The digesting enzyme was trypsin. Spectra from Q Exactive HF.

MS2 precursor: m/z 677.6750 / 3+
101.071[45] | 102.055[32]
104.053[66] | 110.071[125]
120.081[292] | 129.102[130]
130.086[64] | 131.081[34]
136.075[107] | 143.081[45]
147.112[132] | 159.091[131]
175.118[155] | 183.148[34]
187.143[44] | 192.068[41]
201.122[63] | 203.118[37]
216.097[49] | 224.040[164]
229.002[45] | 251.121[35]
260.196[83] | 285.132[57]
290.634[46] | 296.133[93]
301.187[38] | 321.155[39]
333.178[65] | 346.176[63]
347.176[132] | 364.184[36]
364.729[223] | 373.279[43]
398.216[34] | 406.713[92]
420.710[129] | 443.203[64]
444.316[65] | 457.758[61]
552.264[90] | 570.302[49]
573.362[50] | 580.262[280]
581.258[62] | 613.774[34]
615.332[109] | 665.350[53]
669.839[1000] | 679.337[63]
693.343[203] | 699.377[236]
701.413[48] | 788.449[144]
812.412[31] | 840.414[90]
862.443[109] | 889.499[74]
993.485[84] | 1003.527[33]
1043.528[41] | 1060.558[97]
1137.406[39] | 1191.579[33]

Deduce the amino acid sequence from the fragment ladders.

The neutral mass is 2030.003 Da for the 3+ precursor at m/z 677.6750.

Take water plus a proton (19.018) as the start and read the y series from the C-terminus:
y1 147.112: +128.094 = K
y2 260.196: +113.084 = L/I
y3 373.279: +113.083 = L/I
y4 444.316: +71.037 = A
y5 573.362: +129.046 = E
y6 701.413: +128.051 = Q
y7 788.449: +87.036 = S
y8 889.499: +101.050 = T
y9 1003.527: +114.028 = N
y10 1060.558: +57.031 = G
The gap from the last y ion to the whole peptide (MH+) is 970.45, which corresponds to a gap, not read here

b-ion ladder, read starting at the N-terminus, from a single proton (1.007):
b? 296.133: +295.126 = a gap, not read here
b? 443.203: +147.070 = F
b? 580.262: +137.059 = H
b? 693.343: +113.081 = L/I
b? 840.414: +147.071 = F

b 840.414 plus y 1060.558 differs from the neutral mass plus two protons by 131.05 = M

So far the sequence reads [gap 295.126]FHLFMGNTSQEALLK, with masses in place of the unread parts. L = Leu or Ile.

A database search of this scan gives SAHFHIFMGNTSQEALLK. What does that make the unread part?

295.126 Da is SAH, whose residues add up to 295.128.
The peptide's calculated mass is 2030.004 Da.

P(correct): 0.99
Peak identities: 101.071: imm Q | 102.055: imm E | 104.053: imm M | 110.071: imm H | 120.081: imm F | 129.102: y1-18 | 130.086: y1-17 | 131.081: a2 | 147.112: y1 | 187.143: y3(2+) | 216.097: NT internal | 260.196: y2 | 285.132: HF internal | 290.634: b5(2+) | 296.133: b3 | 347.176: b6(2+) | 373.279: y3 | 398.216: FHI internal | 420.710: b7(2+) | 443.203: b4 | 444.316: y4 | 552.264: a5 | 573.362: y5 | 580.262: b5 | 613.774: b11-17(2+) | 665.350: a6 | 669.839: y12(2+) | 693.343: b6 | 701.413: y6 | 788.449: y7 | 812.412: a7 | 840.414: b7 | 889.499: y8 | 1003.527: y9 | 1043.528: y10-17 | 1060.558: y10